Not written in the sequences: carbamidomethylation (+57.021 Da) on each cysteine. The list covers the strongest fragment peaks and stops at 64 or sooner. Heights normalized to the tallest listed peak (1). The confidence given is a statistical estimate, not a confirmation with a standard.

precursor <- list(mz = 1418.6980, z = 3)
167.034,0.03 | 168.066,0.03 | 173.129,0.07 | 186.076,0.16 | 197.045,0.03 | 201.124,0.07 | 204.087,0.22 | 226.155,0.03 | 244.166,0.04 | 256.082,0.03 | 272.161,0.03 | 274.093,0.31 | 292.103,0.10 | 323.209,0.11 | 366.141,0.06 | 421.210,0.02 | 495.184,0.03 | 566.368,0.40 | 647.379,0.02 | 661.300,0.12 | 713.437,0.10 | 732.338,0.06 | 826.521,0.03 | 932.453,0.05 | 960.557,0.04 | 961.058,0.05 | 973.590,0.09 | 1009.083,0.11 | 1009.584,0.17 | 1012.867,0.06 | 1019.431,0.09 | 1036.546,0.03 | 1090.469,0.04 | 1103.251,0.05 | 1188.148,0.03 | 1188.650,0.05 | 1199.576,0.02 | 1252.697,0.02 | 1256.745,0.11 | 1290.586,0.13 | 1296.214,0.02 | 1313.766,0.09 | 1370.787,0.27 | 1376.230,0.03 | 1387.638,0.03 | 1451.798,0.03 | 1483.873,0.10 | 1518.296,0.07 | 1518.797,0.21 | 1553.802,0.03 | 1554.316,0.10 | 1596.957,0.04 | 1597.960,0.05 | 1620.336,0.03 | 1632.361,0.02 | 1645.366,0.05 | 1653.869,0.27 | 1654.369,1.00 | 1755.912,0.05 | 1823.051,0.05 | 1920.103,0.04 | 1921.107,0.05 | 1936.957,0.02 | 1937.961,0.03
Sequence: TVAPSTCSKPTCPPPELLGGPSVFIFPPKPK plus O-linked sugar of composition HexNAc1Hex1NeuAc2 (+947.323 Da), site not determined
Confidence: 90%
Assignments:
168.066	HexNAc-2H2O oxonium
173.129	a2
186.076	HexNAc-H2O oxonium
201.124	b2
204.087	HexNAc oxonium
226.155	y2-H2O
244.166	y2
272.161	b3
274.093	NeuAc-H2O oxonium
292.103	NeuAc oxonium
323.209	internal PPK
366.141	HexHexNAc oxonium
421.210	internal PPPE
566.368	y5
647.379	internal PPPELL
661.300	internal PSTCSK
713.437	y6
826.521	y7
932.453	b9
960.557	y18++
961.058	y18++ isotope
973.590	y8
1009.083	y19++
1009.584	y19++ isotope
1188.148	y22++
1188.650	y22++ isotope
1256.745	y11
1290.586	b12
1313.766	y12
1370.787	y13
1387.638	b13
1483.873	y14
1518.296	y28++
1518.797	y28++ isotope
1553.802	y29++
1554.316	y29++ isotope
1596.957	y15
1597.960	y15 isotope
1653.869	Y0++
1654.369	Y0++ isotope
1823.051	y17
1920.103	y18
1921.107	y18 isotope
1936.957	b18
1937.961	b18 isotope

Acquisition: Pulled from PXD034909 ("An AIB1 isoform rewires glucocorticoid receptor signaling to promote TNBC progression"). The sample was obtained from Homo sapiens. The sample: strain: HEK-293T; material: cells; genotype: transient overexpression of murine AIB1 exon 5 skipped isoform (AIB1∆5); time: 24 h after transfection; treatment: pull-down with anti-AIB1 antibody; extract: AIB1 immunoprecipitate. Proteins were proteolysed with trypsin. The mass spectrometer used was Orbitrap Fusion Lumos, with HCD as the fragmentation method.